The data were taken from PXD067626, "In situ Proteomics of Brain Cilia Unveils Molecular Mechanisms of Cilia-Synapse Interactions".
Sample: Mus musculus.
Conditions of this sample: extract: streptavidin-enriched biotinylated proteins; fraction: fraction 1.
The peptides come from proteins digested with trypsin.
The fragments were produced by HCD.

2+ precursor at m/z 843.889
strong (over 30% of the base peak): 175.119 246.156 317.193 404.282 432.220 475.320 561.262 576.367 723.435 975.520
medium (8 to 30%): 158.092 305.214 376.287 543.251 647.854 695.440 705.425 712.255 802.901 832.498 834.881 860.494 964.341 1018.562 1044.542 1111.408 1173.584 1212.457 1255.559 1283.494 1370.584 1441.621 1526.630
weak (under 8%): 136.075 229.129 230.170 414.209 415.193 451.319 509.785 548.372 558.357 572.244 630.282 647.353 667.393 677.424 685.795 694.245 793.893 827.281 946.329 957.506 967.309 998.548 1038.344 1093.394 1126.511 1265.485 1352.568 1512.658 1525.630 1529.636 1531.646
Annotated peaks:
- y1, 175.119
- y2, 246.156
- y3, 317.193
- y4, 432.220
- y5, 561.262
- y6, 712.255
- y7, 827.281
- y8, 964.341
- y9, 1111.408
- y10, 1212.457
- y11, 1283.494
- b1, 404.282
- b2, 475.320
- b3, 576.367
- b4, 723.435
- b5, 860.494
- b6, 975.520
- b7, 1126.511
- b8, 1255.559
- b9, 1370.584
- b9(2+), 685.795
- b10, 1441.621
- b11, 1512.658
- y1-NH3, 158.092
- y2-NH3, 229.129
- y4-H2O, 414.209
- y4-NH3, 415.193
- y5-H2O, 543.251
- y6-H2O, 694.245
- y8-H2O, 946.329
- y9-H2O, 1093.394
- y11-H2O, 1265.485
- b3-H2O, 558.357
- b4-H2O, 705.425
- b6-H2O, 957.506
- b9-H2O, 1352.568
- a1, 376.287
- a3, 548.372
- a4, 695.440
- a5, 832.498
- precursor-H2O(2+), 834.881
- whole tag, 305.214
Suggested sequence: (+304.21)-VATFHDC(+47.98)EDAAR
Assignment confidence: probable
Share of listed intensity explained: 85% | Bond coverage: 11 of 11 | From protein: Dolichol-phosphate mannosyltransferase subunit 3 (Dpm3, Q9D1Q4) | Location: 61-72 | Taxon: Mus musculus | Measured neutral mass: 1685.763 Da | Order taken from the database: none